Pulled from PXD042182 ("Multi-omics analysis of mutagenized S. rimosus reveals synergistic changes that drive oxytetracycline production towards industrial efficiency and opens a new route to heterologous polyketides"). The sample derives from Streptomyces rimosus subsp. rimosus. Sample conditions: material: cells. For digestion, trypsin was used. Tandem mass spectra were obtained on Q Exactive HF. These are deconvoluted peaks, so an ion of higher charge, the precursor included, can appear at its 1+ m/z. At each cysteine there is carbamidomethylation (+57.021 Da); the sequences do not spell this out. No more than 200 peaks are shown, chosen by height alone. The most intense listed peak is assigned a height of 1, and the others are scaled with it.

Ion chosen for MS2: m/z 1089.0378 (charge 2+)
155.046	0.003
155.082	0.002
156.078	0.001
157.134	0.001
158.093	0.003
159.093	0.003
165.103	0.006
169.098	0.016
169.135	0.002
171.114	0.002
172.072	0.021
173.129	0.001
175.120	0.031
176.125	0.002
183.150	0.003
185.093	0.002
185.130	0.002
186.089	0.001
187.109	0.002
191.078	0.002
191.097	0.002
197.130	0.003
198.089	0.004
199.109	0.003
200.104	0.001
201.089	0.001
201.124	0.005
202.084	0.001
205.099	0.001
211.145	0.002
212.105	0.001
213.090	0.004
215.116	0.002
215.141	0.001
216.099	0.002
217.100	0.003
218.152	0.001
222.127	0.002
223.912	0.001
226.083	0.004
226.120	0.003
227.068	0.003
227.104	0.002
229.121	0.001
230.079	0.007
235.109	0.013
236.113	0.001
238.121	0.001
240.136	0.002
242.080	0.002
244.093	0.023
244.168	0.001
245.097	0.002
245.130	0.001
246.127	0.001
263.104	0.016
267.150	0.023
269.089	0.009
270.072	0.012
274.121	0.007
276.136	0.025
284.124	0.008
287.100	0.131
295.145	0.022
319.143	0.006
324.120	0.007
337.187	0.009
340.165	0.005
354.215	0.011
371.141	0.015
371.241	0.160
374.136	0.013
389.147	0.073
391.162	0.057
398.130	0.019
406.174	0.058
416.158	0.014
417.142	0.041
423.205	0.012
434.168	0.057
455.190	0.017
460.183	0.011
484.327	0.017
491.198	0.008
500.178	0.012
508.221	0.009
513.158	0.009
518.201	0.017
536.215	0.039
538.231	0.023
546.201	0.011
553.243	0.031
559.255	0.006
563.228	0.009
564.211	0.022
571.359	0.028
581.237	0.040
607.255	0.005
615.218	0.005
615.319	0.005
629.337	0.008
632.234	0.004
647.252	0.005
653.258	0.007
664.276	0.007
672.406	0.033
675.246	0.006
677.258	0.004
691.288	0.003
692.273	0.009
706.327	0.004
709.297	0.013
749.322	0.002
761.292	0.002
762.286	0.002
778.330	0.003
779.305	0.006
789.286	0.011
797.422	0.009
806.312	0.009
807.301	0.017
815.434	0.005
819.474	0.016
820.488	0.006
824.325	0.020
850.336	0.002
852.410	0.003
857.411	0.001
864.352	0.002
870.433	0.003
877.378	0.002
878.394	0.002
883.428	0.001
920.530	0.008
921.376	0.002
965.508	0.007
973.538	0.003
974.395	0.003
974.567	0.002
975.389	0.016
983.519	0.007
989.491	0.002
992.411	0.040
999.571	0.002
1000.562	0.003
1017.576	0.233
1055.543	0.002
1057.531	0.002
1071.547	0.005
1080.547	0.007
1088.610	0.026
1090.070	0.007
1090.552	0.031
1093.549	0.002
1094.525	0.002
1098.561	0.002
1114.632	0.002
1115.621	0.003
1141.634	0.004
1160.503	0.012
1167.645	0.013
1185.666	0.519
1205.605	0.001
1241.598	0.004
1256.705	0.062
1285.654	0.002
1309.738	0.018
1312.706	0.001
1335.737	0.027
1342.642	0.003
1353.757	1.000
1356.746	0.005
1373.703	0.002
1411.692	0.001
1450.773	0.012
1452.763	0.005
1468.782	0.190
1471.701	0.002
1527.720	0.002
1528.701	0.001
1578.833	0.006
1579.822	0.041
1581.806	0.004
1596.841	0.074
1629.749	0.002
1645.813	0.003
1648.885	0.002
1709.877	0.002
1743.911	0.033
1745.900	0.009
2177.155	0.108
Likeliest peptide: GNDFFQDPAPAPTFTSIPVR (0.99)
Modified residues: none
Molecular formula: C100H145N25O30
Monoisotopic mass: 2176.0589 Da
Precursor mass error: +1.0 ppm
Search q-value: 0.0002
Protein: Fumarate hydratase class I (fumB, A0ABY3Z0A9)
Taxon: Streptomyces rimosus
Neutral mass: 2176.061 Da
Residues whose order the peaks leave open: G1-N2, P10-A11, P18-V19
Ion assignments: 1353.76 y13, 1185.67 y11, 1017.58 y9, 1468.78 y14, 371.24 y3, 287.10 b3, 1596.84 y15, 1256.71 y12, 406.17 a4, 434.17 b4, 391.16 internal FQD, 1579.82 y15-NH3, 417.14 b4-NH3, 581.24 b5, 992.41 b9, 1743.91 y16, 672.41 y6, 175.12 y1, 553.24 a5, 571.36 y5, 1335.74 y13-H2O, 276.14 internal FQ, 538.23 internal DFFQ, 267.15 internal FF-CO, 244.09 internal QD, 564.21 b5-NH3, 295.15 internal FF, 172.07 b2, 824.33 b7, 807.30 b7-NH3, 484.33 y4, 169.10 internal PA, 975.39 b9-NH3, 263.10 internal DF, 819.47 y7, 416.16 b4-H2O, 235.11 internal DF-CO, 709.30 b6, 1167.65 y11-H2O, 1160.50 b11, 270.07 b3-NH3, 423.21 internal FFQ, 1450.77 y14-H2O, 354.22 y3-NH3, 806.31 b7-H2O, 692.27 b6-NH3, 337.19 internal PAPA, 269.09 b3-H2O, 563.23 b5-H2O, 920.53 y8, 284.12 internal DPA, 230.08 internal ND, 1578.83 y15-H2O, 201.12 internal SI, 615.32 internal PAPTFT, 213.09 internal DP, 155.05 b2-NH3, 974.40 b9-H2O, 691.29 b6-H2O, 197.13 internal PV, 183.15 internal IP-CO, 199.11 internal PT, 158.09 y1-NH3, 211.15 internal IP, 921.38 b8, 169.14 internal PV-CO, 999.57 y9-H2O, 185.09 internal DP-CO, 176.13 y1 iso1, 240.14 internal APA, 216.10 internal QD-CO, 245.10 internal QD iso1, 171.11 internal PT-CO, 202.08 internal ND-CO, 236.11 internal DF-CO iso1, 173.13 internal SI-CO